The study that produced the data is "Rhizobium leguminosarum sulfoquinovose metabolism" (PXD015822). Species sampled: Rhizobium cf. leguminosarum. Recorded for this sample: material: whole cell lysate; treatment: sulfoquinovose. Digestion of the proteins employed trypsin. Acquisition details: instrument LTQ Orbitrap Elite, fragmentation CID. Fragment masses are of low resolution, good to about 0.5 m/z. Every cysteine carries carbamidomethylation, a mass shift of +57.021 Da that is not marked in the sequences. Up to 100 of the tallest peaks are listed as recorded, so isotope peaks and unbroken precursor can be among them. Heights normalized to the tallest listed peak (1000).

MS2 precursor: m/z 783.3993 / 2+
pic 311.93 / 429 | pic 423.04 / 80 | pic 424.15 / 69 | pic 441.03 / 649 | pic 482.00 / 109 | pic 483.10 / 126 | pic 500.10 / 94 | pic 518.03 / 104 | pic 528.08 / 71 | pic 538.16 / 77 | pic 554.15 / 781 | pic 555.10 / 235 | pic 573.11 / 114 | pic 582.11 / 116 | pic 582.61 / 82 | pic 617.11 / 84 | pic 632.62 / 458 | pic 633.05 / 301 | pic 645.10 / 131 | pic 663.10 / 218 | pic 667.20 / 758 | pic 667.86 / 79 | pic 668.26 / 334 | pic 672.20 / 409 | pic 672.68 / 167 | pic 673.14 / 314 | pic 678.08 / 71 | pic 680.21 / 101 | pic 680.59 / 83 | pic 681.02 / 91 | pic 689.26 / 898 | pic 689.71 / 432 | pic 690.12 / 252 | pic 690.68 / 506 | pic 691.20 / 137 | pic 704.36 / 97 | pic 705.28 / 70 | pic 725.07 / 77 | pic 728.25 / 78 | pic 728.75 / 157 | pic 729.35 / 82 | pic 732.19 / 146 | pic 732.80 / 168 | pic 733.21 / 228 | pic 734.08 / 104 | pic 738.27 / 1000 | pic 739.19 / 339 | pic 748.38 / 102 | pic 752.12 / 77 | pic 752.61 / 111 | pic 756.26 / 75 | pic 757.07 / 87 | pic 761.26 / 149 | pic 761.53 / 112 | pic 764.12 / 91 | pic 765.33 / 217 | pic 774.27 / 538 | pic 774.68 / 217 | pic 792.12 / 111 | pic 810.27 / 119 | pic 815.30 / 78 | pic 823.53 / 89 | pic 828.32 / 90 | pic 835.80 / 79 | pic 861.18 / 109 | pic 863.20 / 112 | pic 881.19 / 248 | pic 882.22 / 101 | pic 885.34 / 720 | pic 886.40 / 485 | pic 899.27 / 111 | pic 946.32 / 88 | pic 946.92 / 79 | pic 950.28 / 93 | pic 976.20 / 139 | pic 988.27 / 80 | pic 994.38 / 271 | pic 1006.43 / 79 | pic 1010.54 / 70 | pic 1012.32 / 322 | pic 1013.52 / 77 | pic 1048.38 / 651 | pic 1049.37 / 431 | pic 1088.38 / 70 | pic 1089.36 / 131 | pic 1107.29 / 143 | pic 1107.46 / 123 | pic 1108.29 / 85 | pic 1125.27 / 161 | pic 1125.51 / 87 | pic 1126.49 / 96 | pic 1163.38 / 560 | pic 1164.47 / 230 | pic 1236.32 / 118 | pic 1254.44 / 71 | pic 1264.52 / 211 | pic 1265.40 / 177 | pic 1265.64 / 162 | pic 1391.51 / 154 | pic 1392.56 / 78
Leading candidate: TSLTDYFALIEHR (prob. 99%)
Mods: none | Formula: C71H108N18O22 | Theoretical neutral mass: 1564.7886 Da | Explained intensity: 59%
Fragment annotation: 311.93 (y2) | 423.04 (y3-H2O) | 441.03 (y3) | 500.10 (b5-H2O) | 518.03 (b5) | 554.15 (y4) | 555.10 (y4 isotope) | 582.11 (y9++) | 632.62 (y10++) | 663.10 (b6-H2O) | 667.20 (y5) | 689.26 (y11++) | 732.80 (y12++) | 738.27 (y6) | 739.19 (y6 isotope) | 774.27 (prec-H2O++) | 810.27 (b7-H2O) | 828.32 (b7) | 881.19 (b8-H2O) | 882.22 (b8-H2O isotope) | 885.34 (y7) | 886.40 (y7 isotope) | 899.27 (b8) | 994.38 (b9-H2O) | 1012.32 (b9) | 1048.38 (y8) | 1049.37 (y8 isotope) | 1107.46 (b10-H2O) | 1108.29 (b10-H2O isotope) | 1125.51 (b10) | 1163.38 (y9) | 1164.47 (y9 isotope) | 1254.44 (b11) | 1264.52 (y10) | 1265.40 (y10 isotope) | 1391.51 (b12) | 1392.56 (b12 isotope)